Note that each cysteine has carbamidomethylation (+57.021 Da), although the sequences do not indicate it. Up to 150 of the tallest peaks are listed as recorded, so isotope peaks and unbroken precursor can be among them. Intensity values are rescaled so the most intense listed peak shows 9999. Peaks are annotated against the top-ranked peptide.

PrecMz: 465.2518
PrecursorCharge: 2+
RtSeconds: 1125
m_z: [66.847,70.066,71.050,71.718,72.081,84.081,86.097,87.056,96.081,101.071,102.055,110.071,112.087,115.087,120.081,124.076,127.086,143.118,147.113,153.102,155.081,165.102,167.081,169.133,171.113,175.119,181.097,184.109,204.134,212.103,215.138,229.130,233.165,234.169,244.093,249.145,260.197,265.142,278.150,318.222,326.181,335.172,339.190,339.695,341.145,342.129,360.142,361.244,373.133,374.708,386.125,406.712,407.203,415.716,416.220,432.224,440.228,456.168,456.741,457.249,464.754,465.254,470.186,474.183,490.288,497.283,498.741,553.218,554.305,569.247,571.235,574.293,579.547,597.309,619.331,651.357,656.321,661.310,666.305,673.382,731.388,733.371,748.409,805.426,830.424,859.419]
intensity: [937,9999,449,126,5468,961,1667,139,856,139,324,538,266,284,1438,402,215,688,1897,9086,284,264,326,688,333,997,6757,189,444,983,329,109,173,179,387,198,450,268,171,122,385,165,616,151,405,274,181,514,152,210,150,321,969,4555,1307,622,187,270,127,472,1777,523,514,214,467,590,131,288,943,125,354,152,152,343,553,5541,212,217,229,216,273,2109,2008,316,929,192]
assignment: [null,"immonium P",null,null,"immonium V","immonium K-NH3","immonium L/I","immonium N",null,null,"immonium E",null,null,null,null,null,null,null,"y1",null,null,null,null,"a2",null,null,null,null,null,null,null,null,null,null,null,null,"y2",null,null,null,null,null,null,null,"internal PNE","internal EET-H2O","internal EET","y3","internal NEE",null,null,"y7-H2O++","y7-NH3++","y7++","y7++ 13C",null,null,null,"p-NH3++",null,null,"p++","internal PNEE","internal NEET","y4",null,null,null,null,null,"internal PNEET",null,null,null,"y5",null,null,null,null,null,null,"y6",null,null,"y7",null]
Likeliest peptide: VPNEETLK, almost certain
Modifications: none; Molecular formula: C40H68N10O15; Theoretical neutral mass: 928.4866 Da; Order taken from the database: none

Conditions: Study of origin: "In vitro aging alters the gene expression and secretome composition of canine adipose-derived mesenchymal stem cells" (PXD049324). Source organism: Canis lupus familiaris. Enzyme used for proteolysis: trypsin. For these measurements the instrument was Q Exactive Plus.